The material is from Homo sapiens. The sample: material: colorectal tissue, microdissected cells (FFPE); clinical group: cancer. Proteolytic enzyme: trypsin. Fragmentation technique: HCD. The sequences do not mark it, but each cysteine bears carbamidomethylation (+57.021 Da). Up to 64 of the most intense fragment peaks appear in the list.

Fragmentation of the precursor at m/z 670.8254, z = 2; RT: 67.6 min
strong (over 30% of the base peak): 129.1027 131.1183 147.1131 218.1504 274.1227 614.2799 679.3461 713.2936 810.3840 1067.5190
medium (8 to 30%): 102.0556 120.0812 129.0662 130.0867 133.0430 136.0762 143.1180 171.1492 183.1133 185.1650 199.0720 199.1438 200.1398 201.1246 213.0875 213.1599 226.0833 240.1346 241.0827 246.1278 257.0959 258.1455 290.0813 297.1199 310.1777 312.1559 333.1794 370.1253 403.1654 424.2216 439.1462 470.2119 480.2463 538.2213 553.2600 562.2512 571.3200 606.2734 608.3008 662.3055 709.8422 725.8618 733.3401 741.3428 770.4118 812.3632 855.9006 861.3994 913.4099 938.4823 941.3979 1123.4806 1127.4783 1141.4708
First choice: LCEKMAQFDAK
Confidence: 99%
Runners-up: none
Calculated mass: 1339.6264 Da
Intensity explained: 55%
Bond coverage: 10 of 10
Taxon: Homo sapiens
Marked peaks:
218.1504 → y2
129.1027 → y1-H2O
147.1131 → y1
614.2799 → y10++
810.3840 → y7
274.1227 → b2
1067.5190 → y9
679.3461 → y6
102.0556 → immonium E
938.4823 → y8
130.0867 → y1-NH3
290.0813 → CE internal
120.0812 → immonium F
240.1346 → EK-H2O internal
133.0430 → immonium C(cam)
662.3055 → b5
608.3008 → y5
403.1654 → b3
480.2463 → y4
333.1794 → y3
258.1455 → EK internal
733.3401 → b6
562.2512 → b9++
200.1398 → y2-H2O
201.1246 → y2-NH3
861.3994 → b7
246.1278 → a2